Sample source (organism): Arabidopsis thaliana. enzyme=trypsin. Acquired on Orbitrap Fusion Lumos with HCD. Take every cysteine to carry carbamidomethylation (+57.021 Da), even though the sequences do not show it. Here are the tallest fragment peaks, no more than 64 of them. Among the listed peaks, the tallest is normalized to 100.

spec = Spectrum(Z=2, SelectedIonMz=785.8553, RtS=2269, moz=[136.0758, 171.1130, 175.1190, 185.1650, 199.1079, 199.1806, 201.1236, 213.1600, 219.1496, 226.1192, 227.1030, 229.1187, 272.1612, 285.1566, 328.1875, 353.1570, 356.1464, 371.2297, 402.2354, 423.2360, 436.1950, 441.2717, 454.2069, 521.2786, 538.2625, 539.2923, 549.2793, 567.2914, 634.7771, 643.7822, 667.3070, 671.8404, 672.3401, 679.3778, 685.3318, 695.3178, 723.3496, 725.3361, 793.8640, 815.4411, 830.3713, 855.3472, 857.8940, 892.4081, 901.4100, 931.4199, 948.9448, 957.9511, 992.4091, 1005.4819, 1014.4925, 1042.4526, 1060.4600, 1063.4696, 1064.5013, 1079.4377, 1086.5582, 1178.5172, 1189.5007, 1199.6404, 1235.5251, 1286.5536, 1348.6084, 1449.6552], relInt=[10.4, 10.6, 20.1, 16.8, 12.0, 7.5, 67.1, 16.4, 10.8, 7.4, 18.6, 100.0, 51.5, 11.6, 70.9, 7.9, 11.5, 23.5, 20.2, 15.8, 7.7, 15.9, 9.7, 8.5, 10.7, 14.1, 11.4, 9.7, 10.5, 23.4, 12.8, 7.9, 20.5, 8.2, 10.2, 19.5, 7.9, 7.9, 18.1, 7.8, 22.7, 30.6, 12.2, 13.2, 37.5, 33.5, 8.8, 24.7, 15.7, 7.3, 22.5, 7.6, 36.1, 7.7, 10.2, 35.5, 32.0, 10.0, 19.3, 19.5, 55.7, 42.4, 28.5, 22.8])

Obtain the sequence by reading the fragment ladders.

For the precursor at m/z 785.8553 in charge state 2+, the neutral mass is 1569.696 Da.

y-ion series, C-terminus onward, starting at 19.018 (water plus a proton):
y1 175.1190: +156.1012 = R
y3 423.2360: +248.1170 = a gap that may be F + T (this step gives no order)
y4 538.2625: +115.0265 = D
y5 667.3070: +129.0445 = E
y6 830.3713: +163.0643 = Y
y7 931.4199: +101.0486 = T
y8 1060.4600: +129.0401 = E
y9 1189.5007: +129.0407 = E
y10 1286.5536: +97.0529 = P
From the last y ion to the whole peptide (MH+): 284.15 = a gap that may be Q + R (this step gives no order)

b ladder (N-terminus first), start = proton (1.007):
b2 171.1130: +170.1057 = a gap that may be A + V, or G + L/I (this step gives no order)
b3 285.1566: +114.0436 = N

These singly charged ions give only part of the sequence: <170.1057>NPEETYED<248.1170>R.

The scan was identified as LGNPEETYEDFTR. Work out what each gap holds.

- LG: calculated 170.106, observed 170.1057
- FT: calculated 248.116, observed 248.1170
The peptide's calculated mass is 1569.695 Da.

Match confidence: 99%
Matched peaks: {"1286.5536": "y10", "1060.4600": "y8", "931.4199": "y7", "643.7822": "y10²⁺", "830.3713": "y6", "175.1190": "y1", "1189.5007": "y9", "423.2360": "y3", "667.3070": "y5", "285.1566": "b3", "356.1464": "int(PEE)", "538.2625": "y4", "171.1130": "b2", "634.7771": "y10-H2O²⁺", "136.0758": "imm. Y", "1042.4526": "y8-H2O"}
Probably co-isolated: DLVLLSGAHTIGVSHCSSMNTR (3+, m/z 785.72): b2 229.1187, b3 328.1875, b4 441.2717, y6 695.3178, y7 855.3472, y8 992.4091, y9 1079.4377, y11 1235.5251, y12 1348.6084, y13 1449.6552